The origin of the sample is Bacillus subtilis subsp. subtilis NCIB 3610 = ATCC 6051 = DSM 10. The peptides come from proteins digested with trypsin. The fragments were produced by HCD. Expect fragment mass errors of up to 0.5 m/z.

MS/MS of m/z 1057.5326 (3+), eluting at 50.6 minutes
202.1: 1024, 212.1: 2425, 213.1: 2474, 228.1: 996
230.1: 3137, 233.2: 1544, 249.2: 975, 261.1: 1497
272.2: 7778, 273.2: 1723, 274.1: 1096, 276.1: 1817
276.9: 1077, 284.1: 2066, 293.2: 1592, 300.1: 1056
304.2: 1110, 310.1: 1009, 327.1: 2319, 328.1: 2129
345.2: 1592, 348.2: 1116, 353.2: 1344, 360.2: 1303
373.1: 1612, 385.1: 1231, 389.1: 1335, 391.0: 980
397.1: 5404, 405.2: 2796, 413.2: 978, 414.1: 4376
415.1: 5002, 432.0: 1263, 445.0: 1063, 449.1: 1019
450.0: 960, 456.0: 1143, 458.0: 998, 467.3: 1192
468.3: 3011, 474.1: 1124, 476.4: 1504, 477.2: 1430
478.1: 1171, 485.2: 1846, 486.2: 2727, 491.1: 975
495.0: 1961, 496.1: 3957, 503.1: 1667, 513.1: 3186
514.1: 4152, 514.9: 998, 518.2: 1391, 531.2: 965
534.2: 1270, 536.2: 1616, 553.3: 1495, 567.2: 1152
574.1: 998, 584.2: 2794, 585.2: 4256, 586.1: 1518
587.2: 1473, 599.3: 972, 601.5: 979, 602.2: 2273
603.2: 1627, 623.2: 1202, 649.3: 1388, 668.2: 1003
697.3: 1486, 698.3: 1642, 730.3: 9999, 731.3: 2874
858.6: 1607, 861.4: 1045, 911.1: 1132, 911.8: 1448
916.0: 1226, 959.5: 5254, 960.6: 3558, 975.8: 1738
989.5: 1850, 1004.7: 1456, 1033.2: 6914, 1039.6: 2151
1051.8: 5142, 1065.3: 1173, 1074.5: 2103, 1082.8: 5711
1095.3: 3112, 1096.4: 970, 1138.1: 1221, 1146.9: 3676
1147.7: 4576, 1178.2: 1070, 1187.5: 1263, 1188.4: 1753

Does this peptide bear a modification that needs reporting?
Nope.

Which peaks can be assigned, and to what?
{"304.2": "y2 +ER", "405.2": "y3 +T", "534.2": "y4 +E", "730.3": "y6 +PV", "858.6": "y7 +K", "959.5": "y8 +T", "1074.5": "y9 +D", "1004.7": "y17^2", "1033.2": "y18^2 +G", "1082.8": "y19^2 +V", "1146.9": "y20^2 +E", "230.1": "b2 +QT", "345.2": "b3 +D", "432.0": "b4 +S", "531.2": "b5 +V", "212.1": "b2-H2O", "327.1": "b3-H2O", "414.1": "b4-H2O", "415.1": "b4-NH3", "513.1": "b5-H2O", "584.2": "b6-H2O", "698.3": "b7-NH3", "861.4": "b8-NH3", "202.1": "a2", "1051.8": "p-H2O^3", "731.3": "y6 13C", "960.6": "y8 13C"}

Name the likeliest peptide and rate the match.
QTDSVALYEVGSVFLTKEEDTKPVETER - 0.99

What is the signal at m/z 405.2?
The m/z 405.2 peak is y3, meaning the last 3 residues (TER), charge 1+.

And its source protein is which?
Phenylalanine--tRNA ligase beta subunit (pheT, P17922), residues 572 to 599.

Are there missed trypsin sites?
1; cleavage was missed after K17.